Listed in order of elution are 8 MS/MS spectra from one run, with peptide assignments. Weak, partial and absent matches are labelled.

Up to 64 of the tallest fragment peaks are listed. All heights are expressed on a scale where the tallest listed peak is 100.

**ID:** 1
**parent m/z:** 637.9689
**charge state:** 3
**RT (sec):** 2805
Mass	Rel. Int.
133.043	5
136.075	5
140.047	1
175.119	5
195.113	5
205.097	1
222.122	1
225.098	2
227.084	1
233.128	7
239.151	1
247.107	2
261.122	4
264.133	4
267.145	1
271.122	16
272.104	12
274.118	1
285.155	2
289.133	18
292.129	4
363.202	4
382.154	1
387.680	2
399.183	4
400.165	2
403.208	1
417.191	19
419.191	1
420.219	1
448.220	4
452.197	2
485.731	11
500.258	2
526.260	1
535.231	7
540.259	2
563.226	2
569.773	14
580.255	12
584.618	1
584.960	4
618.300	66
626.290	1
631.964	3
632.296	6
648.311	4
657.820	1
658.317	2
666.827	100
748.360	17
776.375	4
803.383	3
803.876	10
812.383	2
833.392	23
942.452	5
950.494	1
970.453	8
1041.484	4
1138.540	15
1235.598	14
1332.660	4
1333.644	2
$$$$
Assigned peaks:
175.119,y1
535.231,y4
648.311,y5
776.375,y6
833.392,y7
970.453,y8
485.731,y8++
1041.484,y9
1138.540,y10
569.773,y10++
1235.598,y11
618.300,y11++
1332.660,y12
666.827,y12++
748.360,y13++
812.383,y14++
289.133,b2
417.191,b3
580.255,b4
387.680,b6++
942.452,b8
540.259,b9++
657.820,y12-H2O++
658.317,y12-NH3++
803.383,y14-H2O++
803.876,y14-NH3++
271.122,b2-H2O
272.104,b2-NH3
399.183,b3-H2O
400.165,b3-NH3
563.226,b4-NH3
133.043,a1
631.964,prec-H2O+++
632.296,prec-NH3+++
195.113,PP internal
233.128,YP-CO internal
261.122,YP internal
264.133,QY-CO internal
292.129,QY internal
363.202,PPPA internal
403.208,PPAH internal
500.258,PPPAH internal
136.075,Imm-Y
Candidate sequences:
1. C(cam)KQYPPPAHGQIAC(cam)ER 75%

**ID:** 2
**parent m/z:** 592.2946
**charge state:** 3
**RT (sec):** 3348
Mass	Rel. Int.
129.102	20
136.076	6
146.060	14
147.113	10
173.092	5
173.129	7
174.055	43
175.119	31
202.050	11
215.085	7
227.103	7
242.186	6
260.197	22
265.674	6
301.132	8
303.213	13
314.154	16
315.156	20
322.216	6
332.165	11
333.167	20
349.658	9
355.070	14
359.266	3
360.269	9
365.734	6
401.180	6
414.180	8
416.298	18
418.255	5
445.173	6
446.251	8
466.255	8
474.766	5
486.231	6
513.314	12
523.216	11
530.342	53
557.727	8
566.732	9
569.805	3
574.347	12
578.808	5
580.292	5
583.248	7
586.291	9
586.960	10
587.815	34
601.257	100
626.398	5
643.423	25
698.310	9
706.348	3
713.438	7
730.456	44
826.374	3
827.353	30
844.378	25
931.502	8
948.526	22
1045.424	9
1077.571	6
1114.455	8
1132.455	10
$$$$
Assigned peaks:
175.119,y1
303.213,y2
416.298,y3
530.342,y4
265.674,y4++
643.423,y5
322.216,y5++
730.456,y6
365.734,y6++
948.526,y7
474.766,y7++
1077.571,y8
587.815,y9++
486.231,b4
601.257,b5
301.132,b5++
698.310,b6
349.658,b6++
827.353,b7
414.180,b7++
1045.424,b8
523.216,b8++
1132.455,b9
566.732,b9++
513.314,y4-NH3
626.398,y5-NH3
931.502,y7-NH3
466.255,y7-NH3++
578.808,y9-H2O++
583.248,b5-H2O
557.727,b9-H2O++
173.092,a2
586.291,prec-H2O+++
227.103,PE internal
242.186,IK internal
401.180,RED internal
445.173,PEW(diox) internal
Candidate sequences:
1. AEREDPEW(diox)SLNIKR 90%
Order not fixed by the main ion series: A1-E4

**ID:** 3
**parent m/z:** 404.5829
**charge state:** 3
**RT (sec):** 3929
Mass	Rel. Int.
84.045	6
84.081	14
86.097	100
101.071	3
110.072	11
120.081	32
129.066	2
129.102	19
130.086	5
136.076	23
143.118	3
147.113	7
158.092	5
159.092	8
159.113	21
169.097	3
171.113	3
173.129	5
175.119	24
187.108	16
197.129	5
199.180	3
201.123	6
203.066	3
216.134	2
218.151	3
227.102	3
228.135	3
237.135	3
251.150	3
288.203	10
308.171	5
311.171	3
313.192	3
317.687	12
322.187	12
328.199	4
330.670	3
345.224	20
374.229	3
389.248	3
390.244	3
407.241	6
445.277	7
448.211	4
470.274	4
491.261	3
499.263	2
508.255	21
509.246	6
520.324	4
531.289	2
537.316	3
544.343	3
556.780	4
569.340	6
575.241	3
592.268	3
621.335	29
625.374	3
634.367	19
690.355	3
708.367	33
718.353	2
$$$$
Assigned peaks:
147.113,y1
218.151,y2
445.277,y4
544.343,y5
237.135,b2
308.171,b3
407.241,b4
520.324,b5
129.102,y1-H2O
130.086,y1-NH3
201.123,y2-NH3
328.199,y3-H2O
84.045,Imm-Q-NH3
84.081,Imm-K-NH3
86.097,Imm-L/I
101.071,Imm-Q
110.072,Imm-H
120.081,Imm-F
Candidate sequences:
1. VHAVIFVVQAK with an M+1 precursor 98%
Order not fixed by the main ion series: V1-H2, V8-Q9

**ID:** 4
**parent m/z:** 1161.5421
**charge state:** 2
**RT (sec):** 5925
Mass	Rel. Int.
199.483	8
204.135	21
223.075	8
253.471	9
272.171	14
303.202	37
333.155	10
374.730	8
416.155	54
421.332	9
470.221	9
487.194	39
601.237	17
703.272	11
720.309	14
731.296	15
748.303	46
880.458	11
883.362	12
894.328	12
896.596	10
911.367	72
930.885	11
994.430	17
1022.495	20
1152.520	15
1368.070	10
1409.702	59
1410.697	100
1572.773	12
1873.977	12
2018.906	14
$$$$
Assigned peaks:
204.135,y2
303.202,y3
1409.702,y13
1572.773,y14
416.155,b3
487.194,b4
601.237,b5
748.303,b6
911.367,b7
720.309,a6
333.155,ANF internal
1410.697,y13 iso1
Candidate sequences:
1. YDHANFYPFSAQANYDIVGK with an M+2 precursor 90%
Order not fixed by the main ion series: Y1-H3, P8-I17, G19-K20

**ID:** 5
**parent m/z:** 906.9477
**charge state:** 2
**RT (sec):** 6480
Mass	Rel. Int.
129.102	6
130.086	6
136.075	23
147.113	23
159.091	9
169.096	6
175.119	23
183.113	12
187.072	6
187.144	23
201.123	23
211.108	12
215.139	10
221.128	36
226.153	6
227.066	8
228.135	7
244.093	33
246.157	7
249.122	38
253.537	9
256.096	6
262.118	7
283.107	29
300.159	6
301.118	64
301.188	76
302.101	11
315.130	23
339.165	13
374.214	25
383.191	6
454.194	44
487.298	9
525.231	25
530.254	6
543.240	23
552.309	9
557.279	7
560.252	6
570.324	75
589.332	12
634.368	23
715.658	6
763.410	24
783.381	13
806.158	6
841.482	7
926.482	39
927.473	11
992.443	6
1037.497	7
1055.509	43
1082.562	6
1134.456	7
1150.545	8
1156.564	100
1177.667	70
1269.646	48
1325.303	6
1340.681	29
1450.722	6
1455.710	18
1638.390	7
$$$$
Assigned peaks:
175.119,y1
246.157,y2
374.214,y3
487.298,y4
634.368,y5
763.410,y6
926.482,y7
1055.509,y8
1156.564,y9
1269.646,y10
1340.681,y11
1455.710,y12
543.240,b5
1037.497,y8-H2O
783.381,y13-H2O++
211.108,b2-H2O
339.165,b3-H2O
454.194,b4-H2O
525.231,b5-H2O
201.123,a2
187.072,DA internal
187.144,LT-CO internal
215.139,LT internal
228.135,VQ internal
244.093,QD internal
315.130,QDA internal
136.075,Imm-Y
Candidate sequences:
1. EVQDALTEYEFLQAR with an M+1 precursor 99%
Order not fixed by the main ion series: E1-Q3

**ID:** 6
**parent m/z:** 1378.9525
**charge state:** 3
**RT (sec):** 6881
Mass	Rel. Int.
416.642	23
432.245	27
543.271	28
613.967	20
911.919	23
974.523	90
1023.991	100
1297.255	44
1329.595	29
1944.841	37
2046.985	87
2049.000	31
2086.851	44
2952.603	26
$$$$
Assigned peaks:
432.245,y4
974.523,y9
2046.985,y18
1023.991,y18++
1944.841,y36++
2086.851,b20
543.271,y5-H2O
Candidate sequences:
1. FPPPEMGSGAVNAEDEDDEVPELVENFDEPSKTEGVEK with an M+2 precursor 60%

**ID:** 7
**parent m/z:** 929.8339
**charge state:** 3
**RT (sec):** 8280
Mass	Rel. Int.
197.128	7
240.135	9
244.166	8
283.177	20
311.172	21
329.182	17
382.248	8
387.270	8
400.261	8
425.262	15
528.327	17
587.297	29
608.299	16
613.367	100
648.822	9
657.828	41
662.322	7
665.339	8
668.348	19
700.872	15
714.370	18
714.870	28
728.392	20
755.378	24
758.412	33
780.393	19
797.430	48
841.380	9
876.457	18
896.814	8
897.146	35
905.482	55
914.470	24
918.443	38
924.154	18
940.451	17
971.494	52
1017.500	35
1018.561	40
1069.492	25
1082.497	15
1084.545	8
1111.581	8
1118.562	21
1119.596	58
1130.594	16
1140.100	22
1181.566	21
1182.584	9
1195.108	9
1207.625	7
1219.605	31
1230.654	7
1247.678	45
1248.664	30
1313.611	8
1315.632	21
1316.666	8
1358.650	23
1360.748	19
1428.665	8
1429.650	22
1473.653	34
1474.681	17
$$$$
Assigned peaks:
244.166,y2
400.261,y3
528.327,y4
329.182,y5++
758.412,y6
905.482,y7
1018.561,y8
1119.596,y9
1247.678,y10
1360.748,y11
896.814,y22+++
197.128,b2
382.248,b3
971.494,b8
1084.545,b9
657.828,b11++
714.370,b12++
1130.594,b19++
1230.654,y10-NH3
1195.108,y20-NH3++
648.822,b11-H2O++
876.457,b15-H2O++
924.154,prec-NH3+++
714.870,b12++ iso1
Candidate sequences:
1. VPK(cam)QGPC(cam)FLTELIQTIFTEQRPK 75%
2. (cam)-VPKQGPC(cam)FLTELIQTIFTEQRPK 10%
The fragments leave the site open.

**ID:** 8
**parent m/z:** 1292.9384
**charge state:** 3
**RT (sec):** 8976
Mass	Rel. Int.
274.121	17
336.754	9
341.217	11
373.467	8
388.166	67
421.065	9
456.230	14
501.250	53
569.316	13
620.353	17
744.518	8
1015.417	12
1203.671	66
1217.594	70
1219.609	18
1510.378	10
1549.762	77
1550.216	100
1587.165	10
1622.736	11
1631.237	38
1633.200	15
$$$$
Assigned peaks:
620.353,y5
1217.594,y10
1631.237,y27++
274.121,b2
388.166,b3
501.250,b4
1622.736,y27-NH3++
341.217,NLI internal
Candidate sequences:
1. LC(cam)NLIYPEENDIGEFFMSLEKDPQQEDFLQGR with an M+2 precursor 60%

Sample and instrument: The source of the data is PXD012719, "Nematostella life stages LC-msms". Sample: Nematostella vectensis. The digesting enzyme was trypsin. Run on Q Exactive, fragmented with HCD.